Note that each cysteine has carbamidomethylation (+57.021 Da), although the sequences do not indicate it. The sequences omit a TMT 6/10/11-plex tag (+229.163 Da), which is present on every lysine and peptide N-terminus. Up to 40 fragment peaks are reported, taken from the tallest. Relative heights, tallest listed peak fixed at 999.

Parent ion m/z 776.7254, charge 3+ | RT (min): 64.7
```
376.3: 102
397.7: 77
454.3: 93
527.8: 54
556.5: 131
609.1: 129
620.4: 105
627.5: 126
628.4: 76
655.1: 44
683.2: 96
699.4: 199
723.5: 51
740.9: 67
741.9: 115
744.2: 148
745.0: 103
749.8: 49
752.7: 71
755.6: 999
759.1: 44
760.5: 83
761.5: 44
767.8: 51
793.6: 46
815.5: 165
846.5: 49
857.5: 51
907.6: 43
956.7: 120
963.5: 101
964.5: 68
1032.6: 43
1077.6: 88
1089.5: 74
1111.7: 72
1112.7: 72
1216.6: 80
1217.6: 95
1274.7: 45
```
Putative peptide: GLHEQIFGQGGEM[+15.9949]PGEAAVR
Confidence: 0.99
Error: +0.5 ppm
Bonds covered: 9 of 19
Taxon: Homo sapiens
Ions assigned: 699.4 y7, 846.5 y8 +M[+15.9949], 1032.6 y10 +GE, 1089.5 y11 +G, 1217.6 y12 +Q, 609.1 y12++, 1274.7 y13 +G, 767.8 y15++ +IF, 907.6 b6, 454.3 b6++, 527.8 b7++ +F, 1111.7 b8 +G, 556.5 b8++, 620.4 b9++ +Q, 741.9 b12++ +GGE, 815.5 b13++ +M[+15.9949], 1077.6 b19++, 759.1 y15-H2O++

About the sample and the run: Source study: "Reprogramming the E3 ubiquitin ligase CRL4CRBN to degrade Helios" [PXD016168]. The sample material stems from Homo sapiens. Experimental condition: run type: fraction series; strain: Jurkat; material: cells; health: T-cell acute lymphoblastic leukemia cell line; time: 4 hours; tmt channels: vehicle (DMSO) x3, ALV1 1 µM, ALV2 1 µM; fraction: 16. enzyme=trypsin. Instrument used: Orbitrap Fusion Lumos. Fragmentation used: CID. The fragment scans are low resolution (about ±0.5 m/z).